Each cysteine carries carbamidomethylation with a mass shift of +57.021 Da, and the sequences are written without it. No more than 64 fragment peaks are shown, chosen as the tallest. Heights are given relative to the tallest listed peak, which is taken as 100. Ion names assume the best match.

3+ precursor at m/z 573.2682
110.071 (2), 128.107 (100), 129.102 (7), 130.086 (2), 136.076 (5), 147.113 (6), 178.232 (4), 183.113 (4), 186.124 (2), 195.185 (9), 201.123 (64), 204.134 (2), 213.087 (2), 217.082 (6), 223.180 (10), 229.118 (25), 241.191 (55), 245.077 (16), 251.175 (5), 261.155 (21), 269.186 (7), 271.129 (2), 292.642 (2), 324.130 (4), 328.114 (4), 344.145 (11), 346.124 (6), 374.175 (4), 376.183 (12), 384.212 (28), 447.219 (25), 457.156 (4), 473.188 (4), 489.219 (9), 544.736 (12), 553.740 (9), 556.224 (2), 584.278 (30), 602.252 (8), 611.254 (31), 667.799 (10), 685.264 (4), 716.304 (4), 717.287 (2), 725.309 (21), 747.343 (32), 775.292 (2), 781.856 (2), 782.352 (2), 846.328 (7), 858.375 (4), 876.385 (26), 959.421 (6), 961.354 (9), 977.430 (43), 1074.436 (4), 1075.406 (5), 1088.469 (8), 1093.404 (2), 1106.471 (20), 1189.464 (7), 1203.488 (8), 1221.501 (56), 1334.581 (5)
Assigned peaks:
147.11 → y1 +K
204.13 → y2 +G
261.16 → y3 +G
376.18 → y4 +D
447.22 → y5 +A
584.28 → y6 +H
292.64 → y6^2+
747.34 → y7 +Y
374.18 → y7^2+
876.39 → y8 +E
977.43 → y9 +T
489.22 → y9^2+
1106.47 → y10 +E
553.74 → y10^2+
1221.50 → y11 +D
611.25 → y11^2+
1334.58 → y12 +I
667.80 → y12^2+
725.31 → y13^2+ +D
781.86 → y14^2+ +L
269.19 → b2 +[+42.0106]-LL
384.21 → b3 +D
129.10 → y1-H2O
130.09 → y1-NH3
186.12 → y2-H2O
858.38 → y8-H2O
959.42 → y9-H2O
1088.47 → y10-H2O
544.74 → y10-H2O^2+
1203.49 → y11-H2O
602.25 → y11-H2O^2+
716.30 → y13-H2O^2+
251.18 → b2-H2O
128.11 → a1
241.19 → a2
201.12 → internal LD-CO
217.08 → internal DE-CO
229.12 → internal LD
245.08 → internal DE
324.13 → internal HAD
328.11 → internal DET-H2O
344.15 → internal DID
346.12 → internal DET
473.19 → internal DIDE
110.07 → imm H
136.08 → imm Y
782.35 → y14^2+ isotope
Matches:
1. [+42.0106]-LLDIDETEYHADGGK - 0.85
Modifications: acetylation on the N-terminus
Molecular formula: C74H112N18O29
Theoretical neutral mass: 1716.7843 Da
Mass error: -0.9 ppm
Explained intensity: 91%
Protein: Receptor tyrosine-protein kinase erbB-2 (ERBB2, P04626)
Residues: 869-883

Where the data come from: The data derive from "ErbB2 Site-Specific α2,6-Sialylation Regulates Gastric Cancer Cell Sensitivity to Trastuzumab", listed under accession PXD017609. Sample from Homo sapiens. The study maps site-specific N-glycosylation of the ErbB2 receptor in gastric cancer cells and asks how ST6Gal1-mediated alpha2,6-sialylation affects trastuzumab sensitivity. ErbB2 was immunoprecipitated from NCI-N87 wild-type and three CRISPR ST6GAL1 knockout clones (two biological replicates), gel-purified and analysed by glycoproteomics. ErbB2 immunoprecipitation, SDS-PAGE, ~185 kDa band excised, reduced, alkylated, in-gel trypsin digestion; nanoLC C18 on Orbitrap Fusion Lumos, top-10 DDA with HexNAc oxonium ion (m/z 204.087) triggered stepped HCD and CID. The sample: material: ErbB2 immunoprecipitate, gel band. Proteolysis: trypsin. These are HCD spectra.